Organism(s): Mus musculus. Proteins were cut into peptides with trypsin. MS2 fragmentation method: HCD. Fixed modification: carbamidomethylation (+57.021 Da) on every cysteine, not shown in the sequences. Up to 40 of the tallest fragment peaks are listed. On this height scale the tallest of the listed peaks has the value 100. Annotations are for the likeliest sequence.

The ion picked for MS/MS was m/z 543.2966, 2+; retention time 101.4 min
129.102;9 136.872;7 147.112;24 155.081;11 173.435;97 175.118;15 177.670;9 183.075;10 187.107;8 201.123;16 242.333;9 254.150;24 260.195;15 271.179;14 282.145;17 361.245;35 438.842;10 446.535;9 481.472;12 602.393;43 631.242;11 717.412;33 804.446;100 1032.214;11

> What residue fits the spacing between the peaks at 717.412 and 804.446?
Gap 87.034: serine (S), residue mass 87.032.

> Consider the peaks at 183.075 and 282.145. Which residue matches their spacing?
Measured gap 99.070 versus residue mass 99.068: a match to valine (V).

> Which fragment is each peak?
129.10,y1-H2O
147.11,y1
155.08,a2
183.08,b2
187.11,internal VS
254.15,a3
260.20,y2
282.15,b3
361.25,y3
602.39,y5
717.41,y6
804.45,y7

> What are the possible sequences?
[-17.0265]-QAVSDLQTLK
Assignment confidence: secure, 99%

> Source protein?
Spermatogenesis-associated protein 1 (Spata1, Q9D5R4), residues 412 to 421.

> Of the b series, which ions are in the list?
b2 and b3.

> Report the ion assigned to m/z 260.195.
m/z 260.195 is identified as y2, representing the last 2 residues (LK), charge 1+.

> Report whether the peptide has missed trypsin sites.
None.